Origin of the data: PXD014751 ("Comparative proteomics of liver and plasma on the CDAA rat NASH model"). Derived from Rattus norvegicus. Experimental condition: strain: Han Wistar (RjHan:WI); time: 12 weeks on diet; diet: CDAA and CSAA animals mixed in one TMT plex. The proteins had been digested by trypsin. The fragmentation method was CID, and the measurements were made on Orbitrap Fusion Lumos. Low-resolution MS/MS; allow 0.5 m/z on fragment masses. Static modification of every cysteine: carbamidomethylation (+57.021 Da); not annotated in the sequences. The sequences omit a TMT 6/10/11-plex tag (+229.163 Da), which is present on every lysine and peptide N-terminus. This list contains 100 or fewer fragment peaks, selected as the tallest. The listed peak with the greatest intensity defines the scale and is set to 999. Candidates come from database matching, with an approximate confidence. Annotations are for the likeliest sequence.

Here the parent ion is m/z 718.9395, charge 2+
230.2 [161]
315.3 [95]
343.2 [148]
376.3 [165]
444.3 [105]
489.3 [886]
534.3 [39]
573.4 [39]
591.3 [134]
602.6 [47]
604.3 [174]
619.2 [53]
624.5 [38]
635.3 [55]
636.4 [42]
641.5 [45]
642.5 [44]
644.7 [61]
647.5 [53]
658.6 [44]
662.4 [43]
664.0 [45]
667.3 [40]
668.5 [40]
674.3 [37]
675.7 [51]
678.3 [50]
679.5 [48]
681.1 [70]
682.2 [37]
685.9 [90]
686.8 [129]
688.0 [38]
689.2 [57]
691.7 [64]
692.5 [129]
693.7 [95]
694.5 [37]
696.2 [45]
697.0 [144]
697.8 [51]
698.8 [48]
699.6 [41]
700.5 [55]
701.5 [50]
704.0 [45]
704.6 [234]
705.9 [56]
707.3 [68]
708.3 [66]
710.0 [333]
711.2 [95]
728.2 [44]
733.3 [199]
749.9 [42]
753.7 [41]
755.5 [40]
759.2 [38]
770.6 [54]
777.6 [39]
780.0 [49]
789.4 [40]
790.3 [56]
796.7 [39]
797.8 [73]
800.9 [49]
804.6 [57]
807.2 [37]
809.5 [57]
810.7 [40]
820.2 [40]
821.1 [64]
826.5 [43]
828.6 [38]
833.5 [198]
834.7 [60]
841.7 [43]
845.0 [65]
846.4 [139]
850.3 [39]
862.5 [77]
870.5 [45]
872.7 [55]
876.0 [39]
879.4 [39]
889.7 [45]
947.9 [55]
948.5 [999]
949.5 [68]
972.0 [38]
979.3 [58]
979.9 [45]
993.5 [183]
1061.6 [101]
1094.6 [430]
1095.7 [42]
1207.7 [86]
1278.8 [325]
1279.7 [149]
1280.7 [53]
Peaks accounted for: a1 (315.3), b1 (343.2), y1 (376.3), b2 (444.3), y2 (489.3), b3-H2O (573.4), b3 (591.3), y3 (604.3), precursor-H2O++ (710.0), y5-H2O (828.6), b5 (833.5), y5 (846.4), b6 (948.5), b6 isotope (949.5), y6 (993.5), b7 (1061.6), y7 (1094.6), y7 isotope (1095.7)
Rank 1: ITFLEDLK [confident]
Mods: only the fixed ones
Molecular formula: C62[13C]8H115N11[15N]2O18
Monoisotopic mass: 1435.8692 Da
Intensity explained: 45%
Cleavages seen: 6 of 7
Protein: Complement component 1 Q subcomponent-binding protein, mitochondrial (C1qbp, O35796)
Position in protein: 266-273
Organism: Rattus norvegicus
Neutral mass: 1435.864 Da
Order not fixed by the main ion series: L4-E5